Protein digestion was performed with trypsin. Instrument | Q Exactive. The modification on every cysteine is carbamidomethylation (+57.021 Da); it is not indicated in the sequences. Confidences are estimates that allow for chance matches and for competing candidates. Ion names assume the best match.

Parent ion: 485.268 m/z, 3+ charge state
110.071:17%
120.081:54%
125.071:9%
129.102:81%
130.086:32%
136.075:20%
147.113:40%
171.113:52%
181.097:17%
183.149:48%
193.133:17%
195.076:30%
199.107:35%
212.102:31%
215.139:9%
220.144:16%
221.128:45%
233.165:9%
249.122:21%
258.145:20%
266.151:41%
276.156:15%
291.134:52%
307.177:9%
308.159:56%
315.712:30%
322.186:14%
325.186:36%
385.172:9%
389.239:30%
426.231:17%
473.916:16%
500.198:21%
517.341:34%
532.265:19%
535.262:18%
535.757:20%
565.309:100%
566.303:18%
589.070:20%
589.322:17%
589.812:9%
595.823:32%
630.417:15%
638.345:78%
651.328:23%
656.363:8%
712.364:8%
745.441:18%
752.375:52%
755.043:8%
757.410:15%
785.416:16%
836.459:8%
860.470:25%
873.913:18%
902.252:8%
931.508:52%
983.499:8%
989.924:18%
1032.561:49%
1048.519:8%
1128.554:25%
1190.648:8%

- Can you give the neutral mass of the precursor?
  M = (m/z − 1.00728) × 3 = 1452.782 Da.

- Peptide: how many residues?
  Number of residues: 13.

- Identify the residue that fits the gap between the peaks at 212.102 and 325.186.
  Spacing 113.084 -> leucine or isoleucine (L/I), residue mass 113.084.

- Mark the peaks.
  129.102 -> y1-H2O, 130.086 -> y1-NH3, 147.113 -> y1, 195.076 -> b2-NH3, 212.102 -> b2, 258.145 -> y2-H2O, 276.156 -> y2, 307.177 -> b3-H2O, 308.159 -> b3-NH3, 315.712 -> y5^2, 325.186 -> b3, 385.172 -> int PTAD, 389.239 -> y3, 500.198 -> int PTADD, 565.309 -> y10^2, 630.417 -> y5, 745.441 -> y6, 860.470 -> y7, 931.508 -> y8, 1032.561 -> y9

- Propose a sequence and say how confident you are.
  NPLPTADDIKLEK
Estimated confidence: confident, 99%

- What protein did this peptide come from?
  Thymosin beta (DPMN_113171, A0A9D4KH13), residues 166 to 178.